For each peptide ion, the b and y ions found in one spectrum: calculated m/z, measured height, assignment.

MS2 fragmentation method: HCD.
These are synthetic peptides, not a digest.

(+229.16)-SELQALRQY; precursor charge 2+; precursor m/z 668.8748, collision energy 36
182.081 = 9 = y1
310.140 = 9 = y2
317.202 = 18 = b1
446.245 = 50 = b2
466.241 = 9 = y3
514.309 = 45 = b7(2+)
559.329 = 50 = b3
578.338 = 14 = b8(2+)
579.325 = 14 = y4
650.362 = 14 = y5
687.387 = 86 = b4
758.425 = 100 = b5
778.421 = 14 = y6
871.509 = 41 = b6
891.505 = 36 = y7
1020.547 = 23 = y8

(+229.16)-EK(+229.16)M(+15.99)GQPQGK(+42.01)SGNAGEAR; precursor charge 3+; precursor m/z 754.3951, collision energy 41
175.119 = 56 = y1
246.156 = 100 = y2
358.739 = 15 = b2(2+)
359.213 = 33 = b1
432.220 = 15 = y4
503.257 = 17 = y5
524.797 = 35 = b5(2+)
607.300 = 15 = y12(2+)
617.300 = 7 = y6
637.352 = 10 = b7(2+)
674.322 = 37 = y7
761.354 = 70 = y8
931.459 = 20 = y9
988.481 = 72 = y10
1048.586 = 8 = b5
1116.539 = 16 = y11
1213.592 = 69 = y12
1398.672 = 9 = y14

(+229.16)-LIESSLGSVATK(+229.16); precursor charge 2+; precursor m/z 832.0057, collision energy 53
343.254 = 100 = b1
376.276 = 16 = y1
456.338 = 28 = b2
477.323 = 9 = y2
548.361 = 6 = y3
585.381 = 24 = b3
647.429 = 2 = y4
672.413 = 12 = b4
759.445 = 9 = b5
872.529 = 1 = b6
929.551 = 4 = b7
1016.583 = 1 = b8

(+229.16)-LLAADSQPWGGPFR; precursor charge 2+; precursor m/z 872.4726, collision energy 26
175.119 = 15 = y1
343.254 = 67 = b1
419.240 = 4 = y3
456.338 = 47 = b2
476.262 = 5 = y4
516.257 = 8 = y9(2+)
527.375 = 35 = b3
533.283 = 9 = y5
598.413 = 19 = b4
713.440 = 100 = b5
719.362 = 3 = y6
816.415 = 35 = y7
928.530 = 43 = b7
944.474 = 5 = y8
1025.583 = 2 = b8
1031.506 = 90 = y9
1146.533 = 17 = y10
1211.662 = 8 = b9
1217.570 = 24 = y11
1268.684 = 6 = b10
1288.607 = 33 = y12
1325.705 = 4 = b11
1401.691 = 37 = y13
1569.826 = 6 = b13

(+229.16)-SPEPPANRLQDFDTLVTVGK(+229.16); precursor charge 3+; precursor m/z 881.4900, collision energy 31
317.202 = 58 = b1
376.276 = 14 = y1
433.297 = 37 = y2
532.366 = 16 = y3
539.796 = 8 = b8(2+)
543.298 = 62 = b3
633.413 = 38 = y4
640.350 = 4 = b4
660.367 = 5 = b10(2+)
717.881 = 100 = b11(2+)
732.482 = 21 = y5
791.415 = 7 = b12(2+)
808.440 = 4 = b6
845.566 = 4 = y6
848.928 = 93 = b13(2+)
899.452 = 12 = b14(2+)
918.015 = 3 = y14(2+)
946.613 = 49 = y7
955.994 = 21 = b15(2+)
1002.060 = 4 = y16(2+)
1005.528 = 33 = b16(2+)
1050.586 = 97 = y17(2+)
1056.052 = 17 = b17(2+)
1105.586 = 11 = b18(2+)
1115.107 = 3 = y18(2+)
1134.097 = 5 = b19(2+)
1163.634 = 92 = y19(2+)
1208.709 = 44 = y9
1323.736 = 7 = y10

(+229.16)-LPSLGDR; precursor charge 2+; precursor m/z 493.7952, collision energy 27
175.119 = 100 = y1
322.672 = 2 = y6(2+)
343.254 = 87 = b1
347.167 = 2 = y3
460.251 = 2 = y4
527.339 = 10 = b3
640.423 = 13 = b4
644.336 = 70 = y6
697.445 = 6 = b5
812.472 = 50 = b6

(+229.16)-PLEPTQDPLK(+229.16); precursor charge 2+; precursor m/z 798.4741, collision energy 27
376.276 = 13 = y1
440.307 = 10 = b2
569.350 = 47 = b3
586.413 = 100 = y3
701.440 = 3 = y4
1010.536 = 57 = b7
1027.599 = 23 = y7
1156.641 = 3 = y8

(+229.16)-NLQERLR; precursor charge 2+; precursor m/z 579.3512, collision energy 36
175.119 = 100 = y1
288.203 = 30 = y2
344.213 = 37 = b1
435.753 = 34 = b5(2+)
444.304 = 27 = y3
457.297 = 28 = b2
492.295 = 16 = b6(2+)
585.356 = 28 = b3
701.405 = 10 = y5
714.398 = 46 = b4
814.489 = 16 = y6
870.500 = 32 = b5

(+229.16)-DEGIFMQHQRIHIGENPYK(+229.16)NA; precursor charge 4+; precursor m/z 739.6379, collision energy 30
345.197 = 8 = b1
411.240 = 46 = y5(2+)
468.261 = 3 = y6(2+)
474.240 = 3 = b2
491.249 = 3 = b10(3+)
528.943 = 6 = b11(3+)
531.261 = 5 = b3
561.356 = 36 = y3
574.630 = 59 = b12(3+)
594.289 = 5 = b8(2+)
612.324 = 11 = b13(3+)
631.331 = 16 = b14(3+)
636.013 = 3 = y14(3+)
644.345 = 22 = b4
658.319 = 5 = b9(2+)
674.346 = 32 = b15(3+)
686.365 = 5 = y10(2+)
712.360 = 100 = b16(3+)
722.379 = 10 = y16(3+)
724.419 = 32 = y4
736.369 = 19 = b10(2+)
744.711 = 19 = b17(3+)
791.414 = 16 = b5
792.911 = 16 = b11(2+)
799.065 = 6 = b18(3+)
821.472 = 59 = y5
861.441 = 56 = b12(2+)
884.986 = 6 = y13(2+)
917.983 = 5 = b13(2+)
922.454 = 8 = b6
935.515 = 8 = y6
946.494 = 8 = b14(2+)
953.516 = 10 = y14(2+)
1011.015 = 11 = b15(2+)
1050.513 = 8 = b7
1068.036 = 29 = b16(2+)
1121.579 = 11 = y8

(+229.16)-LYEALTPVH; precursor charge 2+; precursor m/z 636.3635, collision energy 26
156.077 = 100 = y1
255.145 = 3 = y2
343.254 = 4 = b1
352.198 = 57 = y3
453.246 = 7 = y4
506.318 = 2 = b2
635.360 = 7 = b3
637.367 = 3 = y6
706.397 = 12 = b4
819.481 = 24 = b5
920.529 = 66 = b6
929.473 = 2 = y8
1017.582 = 2 = b7
1116.650 = 42 = b8

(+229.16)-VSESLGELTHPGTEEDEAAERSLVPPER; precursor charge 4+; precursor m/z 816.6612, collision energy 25
175.119 = 7 = y1
329.239 = 2 = b1
477.280 = 2 = y8(2+)
498.267 = 3 = y4
545.313 = 3 = b3
612.838 = 9 = y11(2+)
641.846 = 43 = b10(2+)
661.320 = 9 = y18(3+)
677.360 = 14 = y12(2+)
707.007 = 10 = y19(3+)
734.873 = 2 = y13(2+)
740.689 = 4 = y20(3+)
745.429 = 3 = b5
778.384 = 8 = y21(3+)
799.394 = 8 = y14(2+)
840.405 = 4 = y23(3+)
889.770 = 3 = b23(3+)
922.793 = 5 = b24(3+)
931.493 = 12 = b7
942.950 = 5 = y17(2+)
955.963 = 11 = b16(2+)
991.477 = 100 = y18(2+)
1020.484 = 8 = b17(2+)
1030.509 = 9 = b27(3+)
1044.578 = 4 = b8
1060.006 = 11 = y19(2+)
1110.530 = 9 = y20(2+)
1145.625 = 16 = b9
1282.684 = 3 = b10

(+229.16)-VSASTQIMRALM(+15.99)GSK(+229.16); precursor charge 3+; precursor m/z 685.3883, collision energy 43
329.239 = 45 = b1
376.276 = 100 = y1
416.271 = 19 = b2
463.308 = 19 = y2
487.308 = 23 = b3
520.329 = 38 = y3
574.340 = 21 = b4
602.339 = 19 = b9(2+)
675.387 = 14 = b5
803.446 = 36 = b6
916.530 = 26 = b7
1047.571 = 6 = b8